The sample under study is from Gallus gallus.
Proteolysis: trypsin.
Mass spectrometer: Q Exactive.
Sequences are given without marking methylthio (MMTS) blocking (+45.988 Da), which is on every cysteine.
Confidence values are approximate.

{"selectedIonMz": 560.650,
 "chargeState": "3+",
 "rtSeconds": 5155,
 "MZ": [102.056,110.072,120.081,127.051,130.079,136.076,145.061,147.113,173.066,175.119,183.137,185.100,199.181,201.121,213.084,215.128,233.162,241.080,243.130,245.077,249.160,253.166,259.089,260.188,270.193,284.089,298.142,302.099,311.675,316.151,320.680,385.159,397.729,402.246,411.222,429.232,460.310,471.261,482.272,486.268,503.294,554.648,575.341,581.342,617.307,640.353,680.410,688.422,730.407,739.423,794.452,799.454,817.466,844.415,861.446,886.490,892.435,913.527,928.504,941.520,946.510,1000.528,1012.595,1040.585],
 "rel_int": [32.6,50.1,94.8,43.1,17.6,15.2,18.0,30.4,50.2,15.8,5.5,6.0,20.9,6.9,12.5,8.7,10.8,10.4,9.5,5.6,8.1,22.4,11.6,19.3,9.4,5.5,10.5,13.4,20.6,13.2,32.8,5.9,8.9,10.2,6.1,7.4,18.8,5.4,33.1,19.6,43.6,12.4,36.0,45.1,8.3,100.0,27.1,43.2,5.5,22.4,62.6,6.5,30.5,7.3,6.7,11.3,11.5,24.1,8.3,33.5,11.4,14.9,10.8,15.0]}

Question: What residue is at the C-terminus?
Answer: Arginine, R.

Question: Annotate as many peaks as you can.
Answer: 175.119 = y1, 402.246 = y3, 503.294 = y4, 640.353 = y5, 320.680 = y5²⁺, 739.423 = y6, 886.490 = y7, 1000.528 = y8, 270.193 = b2, 482.272 = b4, 581.342 = b5, 680.410 = b6, 794.452 = b7, 397.729 = b7²⁺, 941.520 = b8, 471.261 = b8²⁺, 1040.585 = b9, 486.268 = y4-NH3, 311.675 = y5-H2O²⁺, 253.166 = b2-NH3, 913.527 = a8, 1012.595 = a9, 554.648 = p-H2O³⁺, 411.222 = internal PDVV, 110.072 = immonium H, 120.081 = immonium F

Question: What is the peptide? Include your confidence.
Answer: IRPDVVNFVHTNLR (confidence 0.99)

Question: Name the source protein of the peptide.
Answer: Ribosomal protein L4 (RPL4, A0A8V0Z4U8), residues 33 to 46 (shared; other genes: 2).

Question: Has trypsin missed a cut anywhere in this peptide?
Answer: Count: 0.

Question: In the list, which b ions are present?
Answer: b2, b4, b5, b6, b7, b8 and b9.

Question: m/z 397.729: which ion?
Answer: At m/z 397.729: b7²⁺, corresponding to the first 7 residues (IRPDVVN), charge 2+.